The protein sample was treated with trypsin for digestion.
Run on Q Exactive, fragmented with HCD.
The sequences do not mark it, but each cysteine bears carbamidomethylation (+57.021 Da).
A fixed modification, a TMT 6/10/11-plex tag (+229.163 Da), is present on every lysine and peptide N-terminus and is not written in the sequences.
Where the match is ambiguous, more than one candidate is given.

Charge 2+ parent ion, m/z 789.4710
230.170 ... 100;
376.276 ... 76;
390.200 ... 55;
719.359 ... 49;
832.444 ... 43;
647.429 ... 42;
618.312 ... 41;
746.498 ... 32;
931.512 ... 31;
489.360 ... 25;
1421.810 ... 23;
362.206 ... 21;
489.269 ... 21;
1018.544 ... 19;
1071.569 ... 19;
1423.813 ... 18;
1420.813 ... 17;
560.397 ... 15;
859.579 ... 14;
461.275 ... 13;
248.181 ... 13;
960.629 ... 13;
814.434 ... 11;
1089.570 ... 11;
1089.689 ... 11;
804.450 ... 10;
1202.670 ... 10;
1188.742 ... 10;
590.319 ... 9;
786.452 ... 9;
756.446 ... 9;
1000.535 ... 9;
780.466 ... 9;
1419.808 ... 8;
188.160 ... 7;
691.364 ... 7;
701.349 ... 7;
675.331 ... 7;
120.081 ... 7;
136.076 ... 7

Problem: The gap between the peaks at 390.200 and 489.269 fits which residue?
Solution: Subtraction gives 99.069, which matches the residue mass of valine (V) (99.068).

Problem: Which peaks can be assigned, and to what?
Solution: tag ion 230.170, a(1) 362.206, y(1) 376.276, b(1) 390.200, a(2) 461.275, b(2) 489.269, y(2) 489.360, y(3) 560.397, a(3) 590.319, b(3) 618.312, y(4) 647.429, a(4) 691.364, b(4)-H2O 701.349, b(4) 719.359, y(5) 746.498, p-H2O++ 780.466, a(5) 804.450, b(5)-H2O 814.434, b(5) 832.444, y(6) 859.579, b(6) 931.512, y(7) 960.629, b(7)-H2O 1000.535, b(7) 1018.544, b(8)-H2O 1071.569, y(9) 1188.742, b(9) 1202.670

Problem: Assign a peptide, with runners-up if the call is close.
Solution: CVETIVSAIK
Confidence: 99%

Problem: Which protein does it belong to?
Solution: Protein mono-ADP-ribosyltransferase PARP14 (PARP14, Q460N5), residues 933 to 942.